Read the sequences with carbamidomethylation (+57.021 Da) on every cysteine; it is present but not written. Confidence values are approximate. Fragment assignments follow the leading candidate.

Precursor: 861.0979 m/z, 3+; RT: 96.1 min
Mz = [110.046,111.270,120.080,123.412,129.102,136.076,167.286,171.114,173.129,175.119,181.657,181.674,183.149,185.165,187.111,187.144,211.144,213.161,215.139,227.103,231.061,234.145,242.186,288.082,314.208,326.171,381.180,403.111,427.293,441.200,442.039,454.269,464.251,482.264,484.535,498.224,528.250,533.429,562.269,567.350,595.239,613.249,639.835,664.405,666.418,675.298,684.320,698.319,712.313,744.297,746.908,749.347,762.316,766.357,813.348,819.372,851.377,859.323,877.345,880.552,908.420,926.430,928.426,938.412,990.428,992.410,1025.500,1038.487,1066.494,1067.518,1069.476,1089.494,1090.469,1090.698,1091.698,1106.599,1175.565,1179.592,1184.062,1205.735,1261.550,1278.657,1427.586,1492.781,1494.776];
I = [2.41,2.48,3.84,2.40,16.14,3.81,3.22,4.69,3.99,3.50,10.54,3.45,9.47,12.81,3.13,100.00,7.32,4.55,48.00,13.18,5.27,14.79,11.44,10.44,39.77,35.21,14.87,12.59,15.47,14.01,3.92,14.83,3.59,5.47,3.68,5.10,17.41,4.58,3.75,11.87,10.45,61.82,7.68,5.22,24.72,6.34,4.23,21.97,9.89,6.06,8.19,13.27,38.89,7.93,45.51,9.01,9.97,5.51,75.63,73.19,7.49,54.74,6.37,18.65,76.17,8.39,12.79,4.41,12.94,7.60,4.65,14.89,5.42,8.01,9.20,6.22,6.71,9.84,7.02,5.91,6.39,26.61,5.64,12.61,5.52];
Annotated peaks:
y2 +SK: 234.145
y3 +M[+15.9949]: 381.180
y4 +F: 528.250
y6 +SM[+15.9949]: 762.316
y7 +D: 877.345
y8 +I: 990.428
y9 +V: 1089.494
y11 +GD: 1261.550
y15^2+: 851.377
y21^2+: 1184.062
b2 +TI: 215.139
b3 +V: 314.208
b4 +L: 427.293
b8: 880.552
b10 +PL: 1090.698
b14: 1492.781
b14^2+: 746.908
y1-H2O: 129.102
y4-CH4SO: 464.251
y6-CH4SO: 698.319
y6-H2O: 744.297
y7-CH4SO: 813.348
y7-H2O: 859.323
y8-CH4SO: 926.430
y9-CH4SO: 1025.500
y15-CH4SO^2+: 819.372
y19-NH3^2+: 1069.476
y21-NH3^2+: 1175.565
a2: 187.144
PL-CO internal: 183.149
IV-CO internal: 185.165
PL internal: 211.144
IV internal: 213.161
PE internal: 227.103
DD internal: 231.061
LK internal: 242.186
DDG internal: 288.082
PEV internal: 326.171
DDGD internal: 403.111
PLDD internal: 441.200
KPEV internal: 454.269
PLDDG internal: 498.224
PLDDGD internal: 613.249
immonium F: 120.080
b10 isotope: 1091.698
What it could be:
* TIVLKPEVPLDDGDVIDSM[+15.9949]FM[+15.9949]SK (prob. 99%)
Modifications: oxidation on M19 and oxidation on M21
Elemental formula: C113H185N25O39S2
Explained intensity: 77%
Bond coverage: 13 of 22
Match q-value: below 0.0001
Protein match: Isocitrate dehydrogenase [NADP] 2 (icd-2, O53611)
Observed mass: 2580.272 Da

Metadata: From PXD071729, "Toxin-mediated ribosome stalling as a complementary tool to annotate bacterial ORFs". Sample source (organism): Mycobacterium tuberculosis H37Rv. Proteolytic enzyme: trypsin. The data come from Orbitrap Eclipse.